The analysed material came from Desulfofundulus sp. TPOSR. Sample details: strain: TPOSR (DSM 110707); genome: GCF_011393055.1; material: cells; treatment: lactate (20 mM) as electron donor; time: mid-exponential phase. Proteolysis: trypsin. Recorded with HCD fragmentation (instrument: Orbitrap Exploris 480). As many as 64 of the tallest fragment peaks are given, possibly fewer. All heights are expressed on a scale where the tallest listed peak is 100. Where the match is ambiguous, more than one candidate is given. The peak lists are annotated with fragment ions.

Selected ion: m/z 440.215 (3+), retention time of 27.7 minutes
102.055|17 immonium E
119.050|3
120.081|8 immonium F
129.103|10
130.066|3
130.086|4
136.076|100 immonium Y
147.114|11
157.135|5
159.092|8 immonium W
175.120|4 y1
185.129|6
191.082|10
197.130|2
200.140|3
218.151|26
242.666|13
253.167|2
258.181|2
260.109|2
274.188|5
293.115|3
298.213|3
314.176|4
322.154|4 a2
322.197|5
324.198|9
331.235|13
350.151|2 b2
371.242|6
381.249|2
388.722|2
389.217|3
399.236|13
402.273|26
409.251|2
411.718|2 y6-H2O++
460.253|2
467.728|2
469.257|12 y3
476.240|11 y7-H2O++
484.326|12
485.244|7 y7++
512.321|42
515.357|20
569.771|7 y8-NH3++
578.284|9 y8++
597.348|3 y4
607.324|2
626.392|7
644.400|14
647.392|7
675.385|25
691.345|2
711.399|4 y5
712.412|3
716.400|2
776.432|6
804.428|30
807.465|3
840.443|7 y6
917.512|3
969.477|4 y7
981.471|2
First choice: YWEENKFFR
Chance of being right: 99%
Alternative assignments: none
Calculated monoisotopic mass: 1317.6142 Da | Matched intensity: 35% | Bonds covered: 7 of 8 | Source protein: Valine--tRNA ligase (valS, A0A1M6FKP0) | Location: 22-30 | Residues the ladder does not order: none
Probably co-isolated: IREIYELAIAK, 3+, precursor 440.26. Ions: y1 (147.114), y2 (218.151), y3 (331.235), b3 (399.236), y4 (402.273), b4 (512.321), y5 (515.357), y6 (644.400), b5 (675.385), b6 (804.428), y7 (807.465), b7 (917.512)